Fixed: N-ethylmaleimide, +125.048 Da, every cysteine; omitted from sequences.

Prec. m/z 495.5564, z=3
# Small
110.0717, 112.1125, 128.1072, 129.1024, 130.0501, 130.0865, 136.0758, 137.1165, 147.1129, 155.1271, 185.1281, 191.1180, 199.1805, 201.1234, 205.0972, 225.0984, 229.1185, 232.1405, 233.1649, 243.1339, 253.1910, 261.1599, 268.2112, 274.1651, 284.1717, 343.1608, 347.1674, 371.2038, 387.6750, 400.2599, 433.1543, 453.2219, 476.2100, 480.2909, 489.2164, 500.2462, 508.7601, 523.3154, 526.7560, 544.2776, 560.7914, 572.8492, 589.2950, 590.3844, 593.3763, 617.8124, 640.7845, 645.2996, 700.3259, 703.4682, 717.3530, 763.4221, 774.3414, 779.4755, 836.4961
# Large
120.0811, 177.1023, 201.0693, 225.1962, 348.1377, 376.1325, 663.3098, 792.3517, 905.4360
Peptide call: GFCFLEYESHK
Probability: 99%
Close rivals: none
PTMs: only the fixed ones | Calculated monoisotopic mass: 1483.6442 Da | Precursor error: +2.1 ppm | Matched intensity: 63% | Cleavages seen: 9 of 10 | Residues whose order the peaks leave open: G1-F2
Explained peaks: 110.07 (immonium H); 120.08 (immonium F); 129.10 (y1-H2O); 130.09 (y1-NH3); 136.08 (immonium Y); 147.11 (y1); 177.10 (a2); 205.10 (b2); 225.10 (int(SH)); 233.16 (int(FL-CO)); 243.13 (int(LE)); 261.16 (int(FL)); 284.17 (y2); 348.14 (int(FC-CO)); 371.20 (y3); 376.13 (int(FC)); 387.68 (y6-H2O²⁺); 433.15 (b3); 453.22 (y7²⁺); 489.22 (int(CFL)); 500.25 (y4); 526.76 (y8²⁺); 640.78 (y9²⁺); 645.30 (y5-H2O); 663.31 (y5); 774.34 (y6-H2O); 792.35 (y6); 905.44 (y7)

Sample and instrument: Source species: Drosophila melanogaster. Experimental condition: strain: S2R+; material: cells; silac mix: Hakai knockdown (heavy) vs lacZ control knockdown (light), forward. Digestion: trypsin. Recorded with HCD fragmentation (instrument: Q Exactive Plus).